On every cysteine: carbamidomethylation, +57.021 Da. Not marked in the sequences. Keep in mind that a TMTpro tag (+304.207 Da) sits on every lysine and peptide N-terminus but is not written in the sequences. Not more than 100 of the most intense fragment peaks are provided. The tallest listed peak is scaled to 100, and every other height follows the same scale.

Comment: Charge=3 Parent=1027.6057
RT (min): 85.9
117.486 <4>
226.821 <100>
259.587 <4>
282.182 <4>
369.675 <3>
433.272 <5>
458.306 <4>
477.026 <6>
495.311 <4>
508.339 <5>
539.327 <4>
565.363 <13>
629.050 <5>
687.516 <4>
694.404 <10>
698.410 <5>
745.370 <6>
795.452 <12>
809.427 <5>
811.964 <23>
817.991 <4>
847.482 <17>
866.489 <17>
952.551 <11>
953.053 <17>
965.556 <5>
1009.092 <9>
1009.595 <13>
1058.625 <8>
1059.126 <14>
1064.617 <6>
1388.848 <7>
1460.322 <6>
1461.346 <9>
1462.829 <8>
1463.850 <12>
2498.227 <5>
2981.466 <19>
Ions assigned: y2 +GK = 508.34, y3 +G = 565.36, y4 +Q(deam) = 694.40, y5 +T = 795.45, y6 +A = 866.49, y7 +V = 965.56, y8 +V = 1064.62, b2 +GA = 433.27, b10++ = 811.96, b11++ +A = 847.48, b13++ +PL = 952.55, b14++ +I = 1009.09, b15++ +V = 1058.63, int(APL) = 282.18, b13++ isotope = 953.05, b14++ isotope = 1009.60, b15++ isotope = 1059.13
ID: GAVETAEKLDAPLIVVATQ(deam)GGK
Conf.: near certain, 99%
Lower-ranked matches: n/a
Elemental formula: C119[13C]21H237N27[15N]6O42
Cleavages seen: 11 of 21
Neutral mass: 3079.795 Da
Order not shown by the fragments: G1-A2, V3-D10, P12-L13, G21-K22

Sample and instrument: Proteins were digested with trypsin. Analysis was carried out on Orbitrap Fusion Lumos.